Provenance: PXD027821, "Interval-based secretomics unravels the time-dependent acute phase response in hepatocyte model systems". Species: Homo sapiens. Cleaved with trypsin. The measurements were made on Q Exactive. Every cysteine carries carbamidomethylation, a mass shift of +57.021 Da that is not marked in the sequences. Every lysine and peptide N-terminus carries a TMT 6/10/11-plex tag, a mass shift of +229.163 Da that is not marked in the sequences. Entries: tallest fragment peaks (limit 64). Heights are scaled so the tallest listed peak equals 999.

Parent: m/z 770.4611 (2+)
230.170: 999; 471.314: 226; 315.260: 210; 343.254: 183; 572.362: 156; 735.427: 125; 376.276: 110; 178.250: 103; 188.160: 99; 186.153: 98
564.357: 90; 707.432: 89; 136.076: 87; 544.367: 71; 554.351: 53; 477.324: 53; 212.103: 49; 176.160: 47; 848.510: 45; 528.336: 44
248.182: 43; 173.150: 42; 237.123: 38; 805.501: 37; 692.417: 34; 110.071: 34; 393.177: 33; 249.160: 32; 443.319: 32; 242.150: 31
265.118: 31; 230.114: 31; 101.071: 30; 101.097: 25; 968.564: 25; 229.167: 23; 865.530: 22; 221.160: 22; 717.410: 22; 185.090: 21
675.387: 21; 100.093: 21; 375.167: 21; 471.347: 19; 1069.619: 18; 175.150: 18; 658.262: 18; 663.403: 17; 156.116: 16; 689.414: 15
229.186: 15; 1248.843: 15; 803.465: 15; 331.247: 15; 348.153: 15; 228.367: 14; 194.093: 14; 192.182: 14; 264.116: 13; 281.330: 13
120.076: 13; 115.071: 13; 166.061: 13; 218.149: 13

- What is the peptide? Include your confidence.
  IQTYLQSTK (high)

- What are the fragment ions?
  whole tag 230.170, b(2)+ 471.314, a(1)+ 315.260, b(1)+ 343.254, b(3)+ 572.362, b(4)+ 735.427, y(1)+ 376.276, y(3)+ 564.357, a(4)+ 707.432, imm. Y 136.076, a(3)+ 544.367, b(3)-H2O+ 554.351, y(2)+ 477.324, int. QT-H2O 212.103, b(5)+ 848.510, int. TY-CO 237.123, y(5)+ 805.501, y(4)+ 692.417, int. QTY 393.177, a(2)+ 443.319, int. LQ 242.150, int. TY 265.118, int. QT 230.114, imm. Q 101.071, y(6)+ 968.564, b(4)-H2O+ 717.410, y(4)-NH3+ 675.387, int. QTY-H2O 375.167, y(7)+ 1069.619

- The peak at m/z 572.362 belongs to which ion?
  The peak at m/z 572.362 is b(3)+: the first 3 residues (IQT), charge 1+.

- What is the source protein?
  UMP-CMP kinase (CMPK1, P30085), residues 152 to 160.